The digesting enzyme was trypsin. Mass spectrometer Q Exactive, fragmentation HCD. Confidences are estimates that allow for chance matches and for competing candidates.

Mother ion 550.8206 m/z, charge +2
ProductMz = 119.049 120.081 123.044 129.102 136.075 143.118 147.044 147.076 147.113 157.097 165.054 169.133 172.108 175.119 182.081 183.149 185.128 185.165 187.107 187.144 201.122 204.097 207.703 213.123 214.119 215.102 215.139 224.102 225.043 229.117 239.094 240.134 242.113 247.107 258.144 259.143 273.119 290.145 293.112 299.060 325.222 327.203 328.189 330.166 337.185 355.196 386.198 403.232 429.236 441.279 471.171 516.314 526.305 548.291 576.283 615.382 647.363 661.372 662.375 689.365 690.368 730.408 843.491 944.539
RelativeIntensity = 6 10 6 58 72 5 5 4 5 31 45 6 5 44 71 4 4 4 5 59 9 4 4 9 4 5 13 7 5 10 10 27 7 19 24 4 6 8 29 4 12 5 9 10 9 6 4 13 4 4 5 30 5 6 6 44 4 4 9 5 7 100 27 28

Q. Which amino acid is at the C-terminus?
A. Arginine, symbol R.

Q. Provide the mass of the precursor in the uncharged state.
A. Applying (m/z − 1.00728) × 2 yields 1099.627 Da.

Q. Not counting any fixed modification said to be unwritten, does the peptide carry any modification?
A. No modification to report.

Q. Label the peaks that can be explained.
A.
m/z 175.119: y1 +R
m/z 290.145: y2 +D
m/z 403.232: y3 +I
m/z 516.314: y4 +L
m/z 615.382: y5 +V
m/z 730.408: y6 +D
m/z 843.491: y7 +I
m/z 944.539: y8 +T
m/z 157.097: b2 +GV
m/z 258.144: b3 +T
m/z 273.119: y2-NH3
m/z 240.134: b3-H2O
m/z 129.102: a2
m/z 187.107: int. DV-CO
m/z 187.144: int. TI-CO
m/z 201.122: int. VT
m/z 215.102: int. DV
m/z 215.139: int. TI
m/z 229.117: int. ID
m/z 328.189: int. IDV
m/z 330.166: int. TID
m/z 429.236: int. VTID

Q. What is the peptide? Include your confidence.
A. GVTIDVLIDR (secure)